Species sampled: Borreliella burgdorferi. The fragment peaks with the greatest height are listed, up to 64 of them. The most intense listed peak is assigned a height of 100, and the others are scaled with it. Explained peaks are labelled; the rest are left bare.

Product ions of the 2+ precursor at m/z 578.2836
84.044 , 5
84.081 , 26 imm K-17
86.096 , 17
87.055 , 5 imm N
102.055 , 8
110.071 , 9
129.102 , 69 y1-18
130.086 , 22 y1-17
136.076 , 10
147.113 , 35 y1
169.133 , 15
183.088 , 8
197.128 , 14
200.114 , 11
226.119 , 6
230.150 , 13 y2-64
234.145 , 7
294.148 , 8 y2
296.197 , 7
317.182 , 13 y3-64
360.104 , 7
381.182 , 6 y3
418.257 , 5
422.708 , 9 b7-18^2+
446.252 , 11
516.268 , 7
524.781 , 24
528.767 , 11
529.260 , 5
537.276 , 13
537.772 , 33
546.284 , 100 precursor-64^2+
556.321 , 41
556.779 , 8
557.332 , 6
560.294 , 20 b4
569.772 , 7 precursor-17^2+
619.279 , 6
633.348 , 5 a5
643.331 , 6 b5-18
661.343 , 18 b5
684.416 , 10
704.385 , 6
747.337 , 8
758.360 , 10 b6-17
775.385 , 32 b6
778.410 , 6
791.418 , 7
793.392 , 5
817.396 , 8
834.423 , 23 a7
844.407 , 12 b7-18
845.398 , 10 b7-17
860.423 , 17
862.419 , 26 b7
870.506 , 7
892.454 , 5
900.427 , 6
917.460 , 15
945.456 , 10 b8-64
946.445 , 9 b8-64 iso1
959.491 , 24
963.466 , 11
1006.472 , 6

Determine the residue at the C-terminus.
That is lysine (K).

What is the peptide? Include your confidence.
(+42.01)-RVFN(+0.98)TNSM(+15.99)K (prob. 0.90)

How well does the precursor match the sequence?
The calculated m/z comes out at 578.2768, for an error of +11.8 ppm.

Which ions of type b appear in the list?
b4, b5, b6 and b7.

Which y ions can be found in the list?
y1, y2 and y3.

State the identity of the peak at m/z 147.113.
m/z 147.113 is due to y1, that is, the last residue (K), charge 1+.